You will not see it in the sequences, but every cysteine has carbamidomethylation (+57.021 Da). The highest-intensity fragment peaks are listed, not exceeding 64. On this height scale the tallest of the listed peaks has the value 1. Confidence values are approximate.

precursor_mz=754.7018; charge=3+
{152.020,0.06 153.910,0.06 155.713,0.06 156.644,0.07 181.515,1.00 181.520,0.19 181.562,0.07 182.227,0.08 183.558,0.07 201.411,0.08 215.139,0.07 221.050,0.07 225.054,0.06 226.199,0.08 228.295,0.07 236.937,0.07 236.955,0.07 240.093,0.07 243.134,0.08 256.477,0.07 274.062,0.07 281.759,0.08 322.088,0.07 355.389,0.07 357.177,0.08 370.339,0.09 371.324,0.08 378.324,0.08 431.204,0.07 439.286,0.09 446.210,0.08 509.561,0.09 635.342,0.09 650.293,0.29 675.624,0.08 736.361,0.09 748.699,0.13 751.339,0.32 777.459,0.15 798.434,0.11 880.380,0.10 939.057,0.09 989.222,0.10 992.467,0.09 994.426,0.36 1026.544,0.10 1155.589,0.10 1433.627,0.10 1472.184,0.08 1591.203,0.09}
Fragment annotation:
| m/z | ion |
|---|---|
| 215.139 | a2 |
| 243.134 | b2 |
| 357.177 | b3 |
| 650.293 | y5 |
| 748.699 | precursor-18^3+ |
| 751.339 | y6 |
| 798.434 | b7 |
| 880.380 | y7 |
| 994.426 | y8 |
| 1026.544 | b9 |
| 1155.589 | b10 |
Peptide candidates:
  IENVDKVLDEINETTDQMR: 0.99
Modifications: none; Monoisotopic mass: 2261.0845 Da; Bonds covered: 9 of 18; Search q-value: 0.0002; Observed mass: 2261.084 Da; Residues the ladder does not order: I1-E2, V4-V7, L8-D9, T15-R19

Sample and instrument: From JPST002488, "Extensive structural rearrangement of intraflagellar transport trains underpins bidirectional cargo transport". The sample comes from Chlamydomonas reinhardtii. The sample: strain: CC-4422 (dhc1b-3, mt+); genotype: dhc1b-3 temperature-sensitive dynein-2 heavy chain mutant; material: cilia; treatment: 34 °C for 10 hours, in situ DSSO cross-linking; medium: Tris-acetate-phosphate (TAP); extract: DSSO cross-linked peptides, size exclusion chromatography fraction; fraction: SEC C4. Cleavage enzyme: trypsin. Spectra from Orbitrap Eclipse.